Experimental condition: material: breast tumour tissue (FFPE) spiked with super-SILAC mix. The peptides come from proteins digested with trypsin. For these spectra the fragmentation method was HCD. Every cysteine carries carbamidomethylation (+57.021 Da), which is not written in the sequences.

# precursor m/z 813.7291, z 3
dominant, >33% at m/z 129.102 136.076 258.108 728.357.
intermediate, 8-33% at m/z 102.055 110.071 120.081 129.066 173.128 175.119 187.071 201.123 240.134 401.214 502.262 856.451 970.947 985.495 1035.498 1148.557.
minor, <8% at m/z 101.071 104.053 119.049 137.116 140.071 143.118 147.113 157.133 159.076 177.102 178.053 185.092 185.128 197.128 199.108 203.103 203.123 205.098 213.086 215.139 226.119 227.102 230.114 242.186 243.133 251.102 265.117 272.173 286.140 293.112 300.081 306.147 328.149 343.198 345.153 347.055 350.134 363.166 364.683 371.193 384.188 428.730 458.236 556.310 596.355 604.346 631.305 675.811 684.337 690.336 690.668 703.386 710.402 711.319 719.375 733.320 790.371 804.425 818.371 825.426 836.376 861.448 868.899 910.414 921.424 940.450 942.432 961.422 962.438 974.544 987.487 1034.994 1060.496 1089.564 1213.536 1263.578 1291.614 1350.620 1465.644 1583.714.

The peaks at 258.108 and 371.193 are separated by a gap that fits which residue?
Observed difference: 113.085. Matching residue: leucine or isoleucine (L/I). Residue mass: 113.084.

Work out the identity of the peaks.
175.119 (y1 +R) | 401.214 (y3 +PE) | 502.262 (y4 +T) | 631.305 (y5 +E) | 728.357 (y6 +P) | 364.683 (y6 2+) | 856.451 (y7 +K) | 428.730 (y7 2+) | 985.495 (y8 +E) | 1148.557 (y9 +Y) | 1263.578 (y10 +D) | 1350.620 (y11 +S) | 675.811 (y11 2+) | 1465.644 (y12 +D) | 733.320 (y12 2+) | 818.371 (y14 2+ +GI) | 868.899 (y15 2+ +T) | 942.432 (y16 2+ +F) | 970.947 (y17 2+ +G) | 1034.994 (y18 2+ +K) | 129.066 (b2 +AG) | 258.108 (b3 +E) | 371.193 (b4 +I) | 556.310 (b6 +KG) | 804.425 (b8 +FT) | 861.448 (b9 +G) | 1089.564 (b11 +ID) | 1291.614 (b13 +SD) | 1583.714 (b15 +YE) | 384.188 (y3-NH3) | 962.438 (y17-NH3 2+) | 101.071 (a2) | 230.114 (a3) | 343.198 (a4) | 159.076 (int. TG) | 177.102 (int. GF-CO) | 187.071 (int. GE) | 199.108 (int. TP) | 205.098 (int. GF) | 215.139 (int. EI-CO) | 227.102 (int. PE) | 242.186 (int. IK) | 243.133 (int. EI) | 265.117 (int. YE-CO) | 286.140 (int. GID) | 293.112 (int. YE) | 306.147 (int. GFT) | 328.149 (int. PET) | 363.166 (int. GFTG) | 102.055 (imm E) | 120.081 (imm F) | 136.076 (imm Y) | 1035.498 (y18 2+ isotope)

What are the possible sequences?
AGEIKGFTGIDSDYEKPETPER
Certainty: high